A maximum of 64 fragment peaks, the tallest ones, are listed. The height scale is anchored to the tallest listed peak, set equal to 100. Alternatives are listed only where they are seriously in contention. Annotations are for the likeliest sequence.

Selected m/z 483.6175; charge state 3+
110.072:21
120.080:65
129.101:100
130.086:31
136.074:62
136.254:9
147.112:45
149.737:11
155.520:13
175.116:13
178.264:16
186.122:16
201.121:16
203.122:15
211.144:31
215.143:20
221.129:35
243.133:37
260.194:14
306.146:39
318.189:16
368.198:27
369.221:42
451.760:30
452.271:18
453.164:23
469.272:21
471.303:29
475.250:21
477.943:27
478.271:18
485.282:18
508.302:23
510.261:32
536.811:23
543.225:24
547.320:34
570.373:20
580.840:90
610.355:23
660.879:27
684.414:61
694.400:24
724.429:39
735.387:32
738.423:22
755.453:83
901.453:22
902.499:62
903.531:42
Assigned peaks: 120.080 = F immonium, 129.101 = y1-H2O, 130.086 = y1-NH3, 147.112 = y1, 201.121 = y2-NH3, 306.146 = internal-TFG, 451.760 = y8²⁺, 471.303 = y4, 477.943 = prec-NH3³⁺, 508.302 = y9²⁺, 536.811 = y10²⁺, 547.320 = b5, 570.373 = y5, 610.355 = y11²⁺, 660.879 = y12²⁺, 684.414 = y6, 694.400 = b6, 738.423 = y7-NH3, 755.453 = y7
Best hit: KTFGLFANVRPAK, probability 99%
PTMs: none; Chemical formula: C68H109N19O16; Calculated monoisotopic mass: 1447.8300 Da; Share of listed intensity explained: 46%; Cleavages seen: 10 of 12; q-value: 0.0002; Neutral mass: 1447.831 Da; Residues the ladder does not order: R10-A12

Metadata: Sample details: organism: Saccharomyces cerevisiae. Proteolysis was carried out with trypsin. Ions fragmented via HCD.